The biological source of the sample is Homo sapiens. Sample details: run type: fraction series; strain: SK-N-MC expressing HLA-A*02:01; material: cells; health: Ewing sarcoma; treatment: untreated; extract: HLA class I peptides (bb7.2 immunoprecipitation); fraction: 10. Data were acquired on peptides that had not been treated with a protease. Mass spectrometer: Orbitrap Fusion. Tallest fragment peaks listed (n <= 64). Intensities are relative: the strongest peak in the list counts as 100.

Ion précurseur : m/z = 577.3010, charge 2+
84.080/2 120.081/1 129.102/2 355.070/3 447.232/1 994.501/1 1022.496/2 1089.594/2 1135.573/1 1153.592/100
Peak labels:
b7++: 447.232
b8: 1022.496
a8: 994.501
prec: 1153.592
imm K-NH3: 84.080
imm F: 120.081
Best hit: KVM[+15.9949]KFQDEL
Estimated confidence: 0.90
Next best: none
Elemental formula: C51H84N12O16S | Calculated mass: 1152.5849 Da | Explained intensity: 93% | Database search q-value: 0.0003 | Taxon: Homo sapiens | Measured neutral mass: 1152.587 Da | Residues the ladder does not order: K1-D7